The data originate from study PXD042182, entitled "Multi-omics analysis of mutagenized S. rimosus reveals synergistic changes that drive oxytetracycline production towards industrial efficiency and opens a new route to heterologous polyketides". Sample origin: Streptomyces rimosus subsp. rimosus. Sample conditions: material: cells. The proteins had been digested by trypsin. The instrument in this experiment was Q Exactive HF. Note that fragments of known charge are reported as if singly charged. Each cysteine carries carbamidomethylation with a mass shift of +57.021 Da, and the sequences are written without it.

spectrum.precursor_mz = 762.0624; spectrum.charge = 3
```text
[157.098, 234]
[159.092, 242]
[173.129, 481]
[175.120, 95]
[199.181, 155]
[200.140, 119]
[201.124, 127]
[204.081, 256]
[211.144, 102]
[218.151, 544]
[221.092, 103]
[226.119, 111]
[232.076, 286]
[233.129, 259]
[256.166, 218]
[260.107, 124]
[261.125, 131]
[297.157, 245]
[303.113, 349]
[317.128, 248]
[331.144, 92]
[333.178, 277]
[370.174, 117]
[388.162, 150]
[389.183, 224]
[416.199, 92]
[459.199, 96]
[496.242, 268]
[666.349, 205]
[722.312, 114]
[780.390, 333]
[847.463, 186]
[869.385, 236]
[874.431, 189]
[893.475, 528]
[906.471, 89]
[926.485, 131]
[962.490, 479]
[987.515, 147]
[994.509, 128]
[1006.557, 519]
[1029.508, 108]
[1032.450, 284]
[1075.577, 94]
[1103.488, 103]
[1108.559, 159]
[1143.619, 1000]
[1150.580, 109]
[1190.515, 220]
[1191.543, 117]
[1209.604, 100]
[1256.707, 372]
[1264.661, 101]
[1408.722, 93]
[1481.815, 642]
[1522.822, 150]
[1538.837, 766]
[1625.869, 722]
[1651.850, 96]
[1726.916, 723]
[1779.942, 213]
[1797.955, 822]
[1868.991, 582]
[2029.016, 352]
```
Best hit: VGVCAATSGPGAIHLLNGLYDAK
Certainty: firm
Calculated mass: 2283.1682 Da
Precursor mass error: -1.2 ppm
Backbone bonds with an ion: 17 of 22
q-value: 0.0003
Source protein: Thiamine pyrophosphate-containing protein YdaP (ydaP, A0ABY3YWH3)
Residues: 68-90
Precursor neutral mass: 2283.165 Da
Stretches of unproven order: V1-G2, P10-A12, G18-L19, A22-K23
Fragment annotation:
- b2, 157.098
- y2-H2O, 200.140
- y2-NH3, 201.124
- internal CA-CO, 204.081
- y2, 218.151
- internal PGA, 226.119
- internal CA, 232.076
- b3, 256.166
- internal VC, 260.107
- internal CAA, 303.113
- internal GVC, 317.128
- internal VCA, 331.144
- y3, 333.178
- b4, 416.199
- y4, 496.242
- y6, 666.349
- y7, 780.390
- y8, 893.475
- y19-NH3++, 926.485
- y9, 1006.557
- y10, 1143.619
- y11, 1256.707
- y14, 1481.815
- y15, 1538.837
- y16, 1625.869
- y17, 1726.916
- y18-H2O, 1779.942
- y18, 1797.955
- y19, 1868.991
- y20, 2029.016